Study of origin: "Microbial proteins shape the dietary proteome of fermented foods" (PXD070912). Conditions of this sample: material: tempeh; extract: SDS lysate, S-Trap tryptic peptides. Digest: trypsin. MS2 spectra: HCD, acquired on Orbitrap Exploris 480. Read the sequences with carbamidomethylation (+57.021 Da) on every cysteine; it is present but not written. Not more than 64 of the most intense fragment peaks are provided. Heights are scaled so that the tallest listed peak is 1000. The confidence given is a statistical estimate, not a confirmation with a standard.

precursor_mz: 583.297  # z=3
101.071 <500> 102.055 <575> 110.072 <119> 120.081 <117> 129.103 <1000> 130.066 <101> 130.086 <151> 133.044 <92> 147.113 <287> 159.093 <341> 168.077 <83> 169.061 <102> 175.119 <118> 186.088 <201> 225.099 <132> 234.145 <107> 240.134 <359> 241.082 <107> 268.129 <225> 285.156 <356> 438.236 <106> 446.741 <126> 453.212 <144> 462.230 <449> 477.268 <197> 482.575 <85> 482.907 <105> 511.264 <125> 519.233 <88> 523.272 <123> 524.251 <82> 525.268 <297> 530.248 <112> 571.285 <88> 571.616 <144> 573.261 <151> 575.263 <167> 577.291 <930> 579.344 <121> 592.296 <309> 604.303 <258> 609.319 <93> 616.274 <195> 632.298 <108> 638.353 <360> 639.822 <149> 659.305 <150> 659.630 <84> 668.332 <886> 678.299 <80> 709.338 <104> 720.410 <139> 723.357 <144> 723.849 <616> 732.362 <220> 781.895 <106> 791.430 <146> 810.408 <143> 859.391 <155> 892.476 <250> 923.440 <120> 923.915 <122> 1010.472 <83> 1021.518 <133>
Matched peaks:
mz,ion
147.113,y1 +K
477.268,y4 +TTQ
592.296,y5 +D
791.430,y7 +AK
892.476,y8 +T
446.741,y8^2+
1021.518,y9 +E
511.264,y9^2+
604.303,y10^2+ +W
639.822,y11^2+ +A
668.332,y12^2+ +G
732.362,y13^2+ +Q
781.895,y14^2+ +V
810.408,y15^2+ +G
186.088,b2 +QG
285.156,b3 +V
129.103,y1-H2O
130.086,y1-NH3
575.263,y5-NH3
723.357,y13-H2O^2+
723.849,y13-NH3^2+
168.077,b2-H2O
169.061,b2-NH3
268.129,b3-NH3
453.212,b5-NH3
524.251,b6-NH3
709.338,b7-H2O
1010.472,b10-H2O
101.071,a1
577.291,precursor-H2O^3+
102.055,E immonium
159.093,W immonium
Hits:
1) QGVQGAWETAKDTTQK, very strong
Modifications: none
Elemental formula: C74H118N22O27
Calculated mass: 1746.8537 Da
Backbone bonds with an ion: 12 of 15
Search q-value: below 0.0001
Residues whose order the peaks leave open: A10-K11, T13-Q15